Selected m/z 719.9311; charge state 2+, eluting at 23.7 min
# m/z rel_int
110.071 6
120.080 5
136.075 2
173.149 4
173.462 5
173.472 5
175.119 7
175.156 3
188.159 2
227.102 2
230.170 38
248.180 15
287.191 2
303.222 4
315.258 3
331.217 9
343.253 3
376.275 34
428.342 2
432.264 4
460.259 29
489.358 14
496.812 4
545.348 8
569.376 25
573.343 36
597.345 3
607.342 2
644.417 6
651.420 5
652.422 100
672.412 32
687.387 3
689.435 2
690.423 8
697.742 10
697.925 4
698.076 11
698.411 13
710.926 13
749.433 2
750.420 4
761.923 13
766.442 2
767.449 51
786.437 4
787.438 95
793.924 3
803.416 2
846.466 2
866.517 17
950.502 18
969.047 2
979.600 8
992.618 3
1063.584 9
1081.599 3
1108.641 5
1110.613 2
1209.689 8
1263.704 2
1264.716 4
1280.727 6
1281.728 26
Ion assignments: 136.08 imm(Y) | 230.17 tag ion | 303.22 a1 | 331.22 b1 | 376.28 y1 | 432.26 a2 | 460.26 b2 | 489.36 y2 | 545.35 a3 | 573.34 b3 | 644.42 a4 | 652.42 y3 | 672.41 b4 | 710.93 precursor-H2O++ | 749.43 y4-H2O | 750.42 y4-NH3 | 767.45 y4 | 787.44 b5 | 866.52 y5 | 950.50 b6 | 979.60 y6 | 1063.58 b7 | 1108.64 y7
Interpretation: [TMT6plex]-TELVN[Deamidated]YIK[TMT6plex] [almost certain]
Chemical formula: C61[13C]8H113N11[15N]2O19
Calculated mass: 1437.8485 Da
From protein: mitochondrial processing peptidase (CTHT_0055060, G0SBW8)
Protein's organism: Chaetomium thermophilum
Measured neutral mass: 1437.848 Da

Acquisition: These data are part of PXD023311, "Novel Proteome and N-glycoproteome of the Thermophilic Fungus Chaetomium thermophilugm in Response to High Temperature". The sample is from Thermochaetoides thermophila. Sample details: strain: CGMCC 3.17990; material: mycelium; medium: CCM medium; time: 3 days growth; temperature: 30, 50 and 55 °C mixed in one TMT set; fraction: 15. Cleaved with trypsin. Acquisition details: instrument Q Exactive Plus, fragmentation HCD.